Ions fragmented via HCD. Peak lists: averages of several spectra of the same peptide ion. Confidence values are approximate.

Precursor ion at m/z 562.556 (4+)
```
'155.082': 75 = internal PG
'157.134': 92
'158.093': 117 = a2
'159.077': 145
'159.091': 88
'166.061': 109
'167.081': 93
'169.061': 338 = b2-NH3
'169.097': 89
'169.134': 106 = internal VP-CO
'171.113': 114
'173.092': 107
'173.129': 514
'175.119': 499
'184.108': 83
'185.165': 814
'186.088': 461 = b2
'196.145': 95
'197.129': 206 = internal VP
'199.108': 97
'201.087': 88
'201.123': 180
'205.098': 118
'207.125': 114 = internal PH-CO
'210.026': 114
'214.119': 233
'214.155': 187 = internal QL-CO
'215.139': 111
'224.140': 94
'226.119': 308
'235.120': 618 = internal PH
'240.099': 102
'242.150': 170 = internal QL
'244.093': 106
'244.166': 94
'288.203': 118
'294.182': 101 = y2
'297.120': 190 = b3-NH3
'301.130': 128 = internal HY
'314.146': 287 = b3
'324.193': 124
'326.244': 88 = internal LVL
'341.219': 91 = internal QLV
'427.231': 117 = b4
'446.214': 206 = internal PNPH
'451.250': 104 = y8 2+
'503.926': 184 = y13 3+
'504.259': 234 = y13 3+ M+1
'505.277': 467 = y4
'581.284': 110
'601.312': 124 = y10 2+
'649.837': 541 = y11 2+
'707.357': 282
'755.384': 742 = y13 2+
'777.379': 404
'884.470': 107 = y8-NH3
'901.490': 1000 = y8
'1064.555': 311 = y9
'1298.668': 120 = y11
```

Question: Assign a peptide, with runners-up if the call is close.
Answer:
1. GQQLVLVPNPHYPGNKPNFK 0.99

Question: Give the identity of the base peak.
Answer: m/z 901.490 = y8; the last 8 residues (PGNKPNFK), charge 1+.